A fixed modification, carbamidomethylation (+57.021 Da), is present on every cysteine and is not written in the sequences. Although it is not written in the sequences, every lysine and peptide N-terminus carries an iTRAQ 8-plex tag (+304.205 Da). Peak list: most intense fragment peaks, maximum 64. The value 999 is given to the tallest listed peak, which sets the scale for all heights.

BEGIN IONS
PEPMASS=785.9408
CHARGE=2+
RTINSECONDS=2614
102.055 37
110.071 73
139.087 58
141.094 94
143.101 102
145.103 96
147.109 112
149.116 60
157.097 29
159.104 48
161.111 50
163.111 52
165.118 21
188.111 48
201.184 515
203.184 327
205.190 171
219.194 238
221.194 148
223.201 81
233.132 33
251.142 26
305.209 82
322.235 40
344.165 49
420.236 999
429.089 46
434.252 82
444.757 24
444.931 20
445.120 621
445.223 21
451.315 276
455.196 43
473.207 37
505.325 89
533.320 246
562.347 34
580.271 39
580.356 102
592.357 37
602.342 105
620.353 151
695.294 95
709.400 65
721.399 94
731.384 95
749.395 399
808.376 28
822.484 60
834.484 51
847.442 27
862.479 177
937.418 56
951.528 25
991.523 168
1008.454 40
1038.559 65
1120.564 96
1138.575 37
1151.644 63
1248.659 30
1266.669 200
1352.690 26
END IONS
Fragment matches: imm E = 102.055 | whole tag = 305.209 | b1 = 420.236 | y1 = 451.315 | a2 = 505.325 | b2 = 533.320 | y2-H2O = 562.347 | y2 = 580.356 | a3 = 592.357 | b3-H2O = 602.342 | b3 = 620.353 | y3 = 709.400 | a4 = 721.399 | b4-H2O = 731.384 | b4 = 749.395 | y4 = 822.484 | a5 = 834.484 | b5 = 862.479 | y5 = 951.528 | b6 = 991.523 | y6 = 1038.559 | b7 = 1120.564 | y7 = 1151.644
Ranking:
- DLSELEEK: very high
PTMs: only the fixed ones
Calculated mass: 1569.8711 Da
Cleavages seen: 7 of 7
Protein: Leucine carboxyl methyltransferase 1 (Lcmt1, Q6P4Z6)
Location: 172-179

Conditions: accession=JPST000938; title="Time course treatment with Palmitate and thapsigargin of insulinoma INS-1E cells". organism=Rattus rattus. The sample: material: INS-1E insulinoma cells; strain: INS-1E. Protein cleavage by trypsin. Mass spectrometer: LTQ Orbitrap Velos. Fragmentation method: HCD.